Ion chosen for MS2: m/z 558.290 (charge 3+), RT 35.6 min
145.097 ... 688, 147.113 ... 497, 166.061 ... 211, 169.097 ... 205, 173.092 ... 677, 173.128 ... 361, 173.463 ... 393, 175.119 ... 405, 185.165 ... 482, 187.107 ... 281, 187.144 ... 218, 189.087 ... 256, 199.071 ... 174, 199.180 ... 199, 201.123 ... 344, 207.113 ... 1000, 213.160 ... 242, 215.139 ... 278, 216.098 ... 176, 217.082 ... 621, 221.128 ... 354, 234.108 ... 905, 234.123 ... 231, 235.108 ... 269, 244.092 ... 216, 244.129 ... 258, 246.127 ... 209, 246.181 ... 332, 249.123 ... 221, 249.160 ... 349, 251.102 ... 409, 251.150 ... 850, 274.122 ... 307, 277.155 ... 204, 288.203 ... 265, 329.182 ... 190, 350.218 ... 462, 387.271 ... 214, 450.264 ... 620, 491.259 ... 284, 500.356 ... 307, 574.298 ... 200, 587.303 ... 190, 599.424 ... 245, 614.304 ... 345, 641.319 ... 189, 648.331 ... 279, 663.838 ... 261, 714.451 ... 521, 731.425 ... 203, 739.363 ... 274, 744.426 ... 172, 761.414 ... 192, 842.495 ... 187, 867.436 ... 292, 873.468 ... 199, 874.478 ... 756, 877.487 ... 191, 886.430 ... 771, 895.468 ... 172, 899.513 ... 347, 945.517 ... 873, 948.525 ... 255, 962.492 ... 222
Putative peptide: IHVFDKETEQVITN
Conf.: 90%
Chemical formula: C74H117N19O25
Share of listed intensity explained: 17%
Cleavages seen: 5 of 13
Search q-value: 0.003
Neutral mass: 1671.848 Da
Residues whose order the peaks leave open: I1-H2, F4-Q10, T13-N14
Annotated peaks:
145.097 ... 688 "?", 147.113 ... 497 "?", 166.061 ... 211 "?", 169.097 ... 205 "?", 173.092 ... 677 "?", 173.128 ... 361 "?", 173.463 ... 393 "?", 175.119 ... 405 "?", 185.165 ... 482 "?", 187.107 ... 281 "?", 187.144 ... 218 "?", 189.087 ... 256 "?", 199.071 ... 174 "?", 199.180 ... 199 "?", 201.123 ... 344 "?", 207.113 ... 1000 "?", 213.160 ... 242 "?", 215.139 ... 278 "?", 216.098 ... 176 "y2-H2O", 217.082 ... 621 "y2-NH3", 221.128 ... 354 "?", 234.108 ... 905 "y2", 234.123 ... 231 "?", 235.108 ... 269 "?", 244.092 ... 216 "?", 244.129 ... 258 "?", 246.127 ... 209 "?", 246.181 ... 332 "?", 249.123 ... 221 "?", 249.160 ... 349 "?", 251.102 ... 409 "?", 251.150 ... 850 "b2", 274.122 ... 307 "?", 277.155 ... 204 "?", 288.203 ... 265 "?", 329.182 ... 190 "y3-H2O", 350.218 ... 462 "b3", 387.271 ... 214 "?", 450.264 ... 620 "?", 491.259 ... 284 "?", 500.356 ... 307 "?", 574.298 ... 200 "?", 587.303 ... 190 "?", 599.424 ... 245 "?", 614.304 ... 345 "b10 2+", 641.319 ... 189 "?", 648.331 ... 279 "?", 663.838 ... 261 "b11 2+", 714.451 ... 521 "?", 731.425 ... 203 "?", 739.363 ... 274 "?", 744.426 ... 172 "?", 761.414 ... 192 "?", 842.495 ... 187 "?", 867.436 ... 292 "?", 873.468 ... 199 "?", 874.478 ... 756 "?", 877.487 ... 191 "?", 886.430 ... 771 "?", 895.468 ... 172 "?", 899.513 ... 347 "?", 945.517 ... 873 "?", 948.525 ... 255 "?", 962.492 ... 222 "?"

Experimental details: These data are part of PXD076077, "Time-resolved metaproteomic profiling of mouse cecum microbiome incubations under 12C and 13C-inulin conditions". Mouse cecal microbial communities were incubated anaerobically in diluted medium with inulin, either unlabeled or uniformly 13C-labeled, to trace substrate assimilation into proteins by proteomic stable isotope probing. Samples were taken over a 24-hour time course (0–24 h) with biological replicates and analysed by label-free metaproteomics. Proteolysis: trypsin. Data were collected with HCD fragmentation on Orbitrap Fusion.